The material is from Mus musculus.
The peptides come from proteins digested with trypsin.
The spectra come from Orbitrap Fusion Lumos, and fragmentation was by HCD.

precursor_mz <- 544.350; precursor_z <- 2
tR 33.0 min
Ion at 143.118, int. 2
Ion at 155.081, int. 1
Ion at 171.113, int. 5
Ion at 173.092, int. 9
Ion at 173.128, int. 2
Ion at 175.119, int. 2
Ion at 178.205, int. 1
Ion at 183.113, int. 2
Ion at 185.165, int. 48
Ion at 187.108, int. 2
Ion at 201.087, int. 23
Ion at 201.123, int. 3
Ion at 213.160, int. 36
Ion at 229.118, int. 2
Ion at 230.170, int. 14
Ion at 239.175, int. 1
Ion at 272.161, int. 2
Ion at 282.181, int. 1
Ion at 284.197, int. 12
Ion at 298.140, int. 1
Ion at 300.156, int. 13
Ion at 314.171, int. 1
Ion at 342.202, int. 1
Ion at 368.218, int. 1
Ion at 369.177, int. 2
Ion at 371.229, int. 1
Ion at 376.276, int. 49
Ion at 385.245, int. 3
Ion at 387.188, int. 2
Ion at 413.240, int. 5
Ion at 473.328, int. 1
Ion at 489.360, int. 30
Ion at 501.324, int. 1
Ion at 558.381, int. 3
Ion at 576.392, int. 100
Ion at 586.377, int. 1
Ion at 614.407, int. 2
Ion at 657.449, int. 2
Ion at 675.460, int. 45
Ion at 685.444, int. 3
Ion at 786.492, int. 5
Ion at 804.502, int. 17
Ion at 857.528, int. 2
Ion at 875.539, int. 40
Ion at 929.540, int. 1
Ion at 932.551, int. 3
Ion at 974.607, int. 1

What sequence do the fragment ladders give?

For the precursor at m/z 544.350 in charge state 2+, the neutral mass is 1086.685 Da.

Reading from the C-terminal end, the y series starts at water plus a proton (19.018):
y1 376.276: +357.258 = K(+229.16)
y2 489.360: +113.084 = L/I
y3 576.392: +87.032 = S
y4 675.460: +99.068 = V
y5 804.502: +129.042 = E
y6 875.539: +71.037 = A
y7 974.607: +99.068 = V
Interval from the last y ion to the full peptide (MH+): 113.09 = L/I

b series | from N-terminus | start H+ (1.007):
b2 213.160: +212.153 = tentatively L/I + V, order unknown
b3 284.197: +71.037 = A
b4 413.240: +129.043 = E

The matching peptide is LVAEVSLK(tmt); 1086.685 Da is its calculated mass. The steps do not tell L from I, so the letters chosen there are not shown by the ladders.

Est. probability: 99%
Peak identities: [(143.12, "internal VA-CO"), (171.11, "internal VA"), (173.09, "internal AE-CO"), (173.13, "internal SL-CO"), (183.11, "internal SL-H2O"), (185.17, "a2"), (187.11, "internal VS"), (201.09, "internal AE"), (201.12, "internal SL"), (213.16, "b2"), (229.12, "internal EV"), (230.17, "tag ion"), (284.20, "b3"), (300.16, "internal VAE"), (376.28, "y1"), (385.25, "a4"), (387.19, "internal AEVS"), (413.24, "b4"), (489.36, "y2"), (558.38, "y3-H2O"), (576.39, "y3"), (657.45, "y4-H2O"), (675.46, "y4"), (786.49, "y5-H2O"), (804.50, "y5"), (857.53, "y6-H2O"), (875.54, "y6"), (974.61, "y7")]